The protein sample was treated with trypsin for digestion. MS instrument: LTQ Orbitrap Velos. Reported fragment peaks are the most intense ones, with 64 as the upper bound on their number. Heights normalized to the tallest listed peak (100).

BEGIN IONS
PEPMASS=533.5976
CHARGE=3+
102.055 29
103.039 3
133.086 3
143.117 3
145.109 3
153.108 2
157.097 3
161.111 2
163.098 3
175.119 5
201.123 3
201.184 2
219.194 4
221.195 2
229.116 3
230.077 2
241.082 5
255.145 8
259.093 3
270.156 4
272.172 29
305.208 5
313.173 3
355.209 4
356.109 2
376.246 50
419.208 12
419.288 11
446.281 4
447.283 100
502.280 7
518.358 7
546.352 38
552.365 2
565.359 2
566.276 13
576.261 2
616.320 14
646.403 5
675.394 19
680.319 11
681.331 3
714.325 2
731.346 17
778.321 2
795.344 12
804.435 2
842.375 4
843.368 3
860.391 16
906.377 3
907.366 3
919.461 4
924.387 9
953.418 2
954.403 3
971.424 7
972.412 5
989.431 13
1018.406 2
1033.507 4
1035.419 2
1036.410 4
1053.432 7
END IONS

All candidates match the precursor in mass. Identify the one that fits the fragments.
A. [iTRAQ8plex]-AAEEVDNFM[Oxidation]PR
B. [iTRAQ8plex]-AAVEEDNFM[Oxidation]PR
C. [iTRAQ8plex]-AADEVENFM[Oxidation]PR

Answer: B ([iTRAQ8plex]-AAVEEDNFM[Oxidation]PR). Number of matched b and y ions: 11 for A, 15 for B and 9 for C.

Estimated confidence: confident, 99%
Annotated peaks: 102.055 = E immonium, 175.119 = y(1), 201.123 = internal VE-CO, 229.116 = internal VE, 230.077 = internal DN, 241.082 = internal EE-H2O, 255.145 = y(2)-NH3, 259.093 = internal EE, 272.172 = y(2), 355.209 = y(3)-CH4SO, 376.246 = b(1), 419.208 = y(3), 419.288 = a(2), 447.283 = b(2), 502.280 = y(4)-CH4SO, 518.358 = a(3), 546.352 = b(3), 566.276 = y(4), 616.320 = y(5)-CH4SO, 675.394 = b(4), 680.319 = y(5), 731.346 = y(6)-CH4SO, 778.321 = y(6)-NH3, 795.344 = y(6), 804.435 = b(5), 860.391 = y(7)-CH4SO, 906.377 = y(7)-H2O, 907.366 = y(7)-NH3, 919.461 = b(6), 924.387 = y(7), 989.431 = y(8)-CH4SO, 1033.507 = b(7), 1035.419 = y(8)-H2O, 1036.410 = y(8)-NH3, 1053.432 = y(8)